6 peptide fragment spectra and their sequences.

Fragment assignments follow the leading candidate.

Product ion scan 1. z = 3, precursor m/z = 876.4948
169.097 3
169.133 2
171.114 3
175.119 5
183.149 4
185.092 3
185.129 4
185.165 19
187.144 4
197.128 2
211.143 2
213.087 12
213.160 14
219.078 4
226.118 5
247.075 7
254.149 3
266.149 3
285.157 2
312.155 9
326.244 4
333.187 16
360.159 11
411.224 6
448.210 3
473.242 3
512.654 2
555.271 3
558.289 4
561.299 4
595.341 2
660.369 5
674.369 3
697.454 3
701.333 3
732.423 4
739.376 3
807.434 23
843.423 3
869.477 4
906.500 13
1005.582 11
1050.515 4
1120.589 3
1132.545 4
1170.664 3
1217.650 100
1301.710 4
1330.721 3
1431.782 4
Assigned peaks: 175.119: y1; 333.187: y3; 448.210: y4; 561.299: y5; 660.369: y6; 807.434: y7; 906.500: y8; 1005.582: y9; 1120.589: y10; 1217.650: y11; 1330.721: y12; 1431.782: y13; 213.160: b2; 326.244: b3; 595.341: b6-NH3; 185.165: a2; 171.114: internal GI; 183.149: internal IP-CO; 185.092: internal PD-CO; 185.129: internal LA; 211.143: internal IP; 213.087: internal PD; 312.155: internal PDV; 411.224: internal PDVV; 558.289: internal PDVVF
Candidate: IVLATNIAETGITIPDVVFVIDTGR
Reliability: 0.99
Not ruled out: n/a
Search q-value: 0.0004

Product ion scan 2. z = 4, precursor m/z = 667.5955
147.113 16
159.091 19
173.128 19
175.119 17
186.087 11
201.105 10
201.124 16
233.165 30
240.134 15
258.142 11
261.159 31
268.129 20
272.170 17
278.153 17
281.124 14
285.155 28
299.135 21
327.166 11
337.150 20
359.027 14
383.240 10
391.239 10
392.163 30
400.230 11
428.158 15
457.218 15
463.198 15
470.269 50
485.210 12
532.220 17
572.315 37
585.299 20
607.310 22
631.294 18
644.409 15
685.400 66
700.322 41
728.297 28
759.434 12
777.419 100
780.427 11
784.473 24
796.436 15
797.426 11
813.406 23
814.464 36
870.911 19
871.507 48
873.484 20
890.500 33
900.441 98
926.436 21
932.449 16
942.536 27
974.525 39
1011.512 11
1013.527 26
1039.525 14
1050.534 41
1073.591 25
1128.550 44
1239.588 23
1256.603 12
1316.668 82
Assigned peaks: 147.113: y1; 383.240: y3; 470.269: y4; 585.299: y5; 700.322: y6; 813.406: y7; 900.441: y8; 1013.527: y9; 1128.550: y10; 1256.603: y11; 870.911: y15++; 814.464: b8; 1239.588: y11-NH3; 240.134: internal LGS-H2O; 258.142: internal LGS; 281.124: internal PSN-H2O; 299.135: internal PSN; 485.210: internal PSNW; 728.297: internal PSNWQD; 159.091: Imm-W
Candidate: IKEVLGSSLPSNWQDISLDDSHVK
Reliability: 0.99
Not ruled out: n/a
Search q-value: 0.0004

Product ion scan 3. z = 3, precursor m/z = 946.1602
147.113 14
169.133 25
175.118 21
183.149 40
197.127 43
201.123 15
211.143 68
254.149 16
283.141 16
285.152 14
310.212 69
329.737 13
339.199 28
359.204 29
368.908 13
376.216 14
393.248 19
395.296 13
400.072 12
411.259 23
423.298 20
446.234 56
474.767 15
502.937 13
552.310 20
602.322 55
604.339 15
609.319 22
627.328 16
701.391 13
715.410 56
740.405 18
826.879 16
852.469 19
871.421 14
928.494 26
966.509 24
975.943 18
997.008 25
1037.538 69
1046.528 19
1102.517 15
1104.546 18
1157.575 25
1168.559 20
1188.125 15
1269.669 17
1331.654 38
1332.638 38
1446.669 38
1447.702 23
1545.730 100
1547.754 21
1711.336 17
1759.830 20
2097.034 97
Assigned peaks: 175.118: y1; 359.204: y3; 446.234: y4; 602.322: y6; 715.410: y7; 852.469: y8; 966.509: y9; 1037.538: y10; 1331.654: y12; 1446.669: y13; 1545.730: y14; 2097.034: y19; 211.143: b2; 310.212: b3; 423.298: b4; 740.405: b7; 871.421: y16-NH3++; 1104.546: y20-H2O++; 183.149: a2; 169.133: internal PV-CO; 197.127: internal PV; 339.199: internal PLQ; 411.259: internal PVLT; 552.310: internal PLQNV; 627.328: internal PVLTSE
Candidate: LPVLTSEPLQNVVDYMANHLGVSPSR
Reliability: 0.99
Not ruled out: n/a
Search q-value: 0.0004

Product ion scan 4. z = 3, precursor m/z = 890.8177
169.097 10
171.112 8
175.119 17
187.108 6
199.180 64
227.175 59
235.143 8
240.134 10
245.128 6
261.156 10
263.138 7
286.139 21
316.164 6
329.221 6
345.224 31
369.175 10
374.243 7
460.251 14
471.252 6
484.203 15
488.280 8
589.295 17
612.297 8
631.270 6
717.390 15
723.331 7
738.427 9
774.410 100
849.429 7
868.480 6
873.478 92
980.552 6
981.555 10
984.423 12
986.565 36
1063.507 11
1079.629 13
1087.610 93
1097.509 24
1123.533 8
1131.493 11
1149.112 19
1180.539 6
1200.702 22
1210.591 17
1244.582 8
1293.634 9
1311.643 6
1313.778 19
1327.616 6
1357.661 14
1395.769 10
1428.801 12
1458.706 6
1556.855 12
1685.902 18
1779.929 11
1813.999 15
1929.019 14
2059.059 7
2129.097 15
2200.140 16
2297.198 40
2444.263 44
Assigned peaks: 175.119: y1; 345.224: y3; 460.251: y4; 589.295: y5; 717.390: y6; 774.410: y7; 873.478: y8; 986.565: y9; 1087.610: y10; 1200.702: y11; 1313.778: y12; 1428.801: y13; 1556.855: y14; 1685.902: y15; 1813.999: y16; 1929.019: y17; 2129.097: y19; 2200.140: y20; 2297.198: y21; 1149.112: y21++; 2444.263: y22; 227.175: b2; 374.243: b3; 1357.661: b12; 199.180: a2; 169.097: internal PA; 171.112: internal AV; 240.134: internal PAA; 245.128: internal FP; 286.139: internal DAV; 316.164: internal FPA; 369.175: internal PAAE; 484.203: internal PAAED; 612.297: internal PAAEDK
Candidate: IIFPAAEDKEQDLITIVGKEDAVR
Reliability: 0.99
Not ruled out: n/a
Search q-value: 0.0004

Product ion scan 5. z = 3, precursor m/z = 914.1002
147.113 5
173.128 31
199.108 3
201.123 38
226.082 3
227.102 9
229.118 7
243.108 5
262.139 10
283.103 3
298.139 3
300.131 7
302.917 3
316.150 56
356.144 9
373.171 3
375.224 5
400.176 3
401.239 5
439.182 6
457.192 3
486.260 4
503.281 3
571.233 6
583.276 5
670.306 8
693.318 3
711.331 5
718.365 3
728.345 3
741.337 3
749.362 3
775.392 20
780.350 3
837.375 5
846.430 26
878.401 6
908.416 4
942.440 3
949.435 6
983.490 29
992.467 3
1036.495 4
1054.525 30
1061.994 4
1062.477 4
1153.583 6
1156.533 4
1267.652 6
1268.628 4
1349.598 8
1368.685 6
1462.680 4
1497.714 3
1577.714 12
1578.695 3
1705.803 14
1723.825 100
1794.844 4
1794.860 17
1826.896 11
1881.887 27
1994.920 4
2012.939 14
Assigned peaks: 147.113: y1; 262.139: y2; 375.224: y3; 503.281: y4; 718.365: y6; 775.392: y7; 846.430: y8; 983.490: y9; 1054.525: y10; 1153.583: y11; 1368.685: y13; 1497.714: y14; 749.362: y14++; 1723.825: y16; 1794.860: y17; 1881.887: y18; 2012.939: y19; 1156.533: y22++; 201.123: b2; 316.150: b3; 486.260: b5; 1705.803: y16-H2O; 1994.920: y19-H2O; 1061.994: y20-H2O++; 1062.477: y20-NH3++; 298.139: b3-H2O; 583.276: b6-NH3; 711.331: b7-NH3; 173.128: a2; 908.416: prec-NH3+++; 199.108: internal PE-CO; 227.102: internal PE; 229.118: internal LD; 243.108: internal NQ; 300.131: internal GNQ; 356.144: internal PEE; 457.192: internal PEET; 571.233: internal PEETN; 670.306: internal PEETNV
Candidate: SLDIGNQMSAPEETNVAHAGSQQIDK
Reliability: 0.99
Not ruled out: n/a
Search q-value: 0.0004

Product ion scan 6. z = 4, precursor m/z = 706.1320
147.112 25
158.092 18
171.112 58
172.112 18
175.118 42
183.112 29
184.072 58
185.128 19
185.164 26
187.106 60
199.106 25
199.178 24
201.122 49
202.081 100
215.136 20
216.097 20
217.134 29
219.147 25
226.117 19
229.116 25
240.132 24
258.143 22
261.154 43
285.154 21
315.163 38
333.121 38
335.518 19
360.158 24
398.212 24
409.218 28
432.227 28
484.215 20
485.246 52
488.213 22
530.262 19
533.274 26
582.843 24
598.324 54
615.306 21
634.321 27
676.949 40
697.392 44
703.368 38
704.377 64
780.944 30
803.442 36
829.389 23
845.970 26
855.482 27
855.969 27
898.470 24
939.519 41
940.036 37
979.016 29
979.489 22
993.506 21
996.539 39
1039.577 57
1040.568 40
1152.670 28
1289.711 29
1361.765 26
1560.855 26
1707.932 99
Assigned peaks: 147.112: y1; 261.154: y2; 398.212: y3; 485.246: y4; 598.324: y5; 697.392: y6; 1039.577: y9; 1152.670: y10; 1289.711: y11; 1560.855: y14; 780.944: y14++; 1707.932: y15; 939.519: y17++; 996.539: y18++; 171.112: b2; 258.143: b3; 845.970: y15-NH3++; 240.132: b3-H2O; 285.154: internal NGL; 315.163: internal ISN; 333.121: internal SNM; 360.158: internal MLD; 409.218: internal SLAH
Candidate: GISNMLDVNGLFSLAHITQLVLSHNK
Reliability: 0.99
Not ruled out: n/a
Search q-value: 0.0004

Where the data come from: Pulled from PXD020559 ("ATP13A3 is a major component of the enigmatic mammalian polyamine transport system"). Sample origin: Cricetulus griseus. Protease used: trypsin. Acquired on Q Exactive HF. Fragment m/z values are singly charged equivalents where a charge could be assigned, and as recorded otherwise.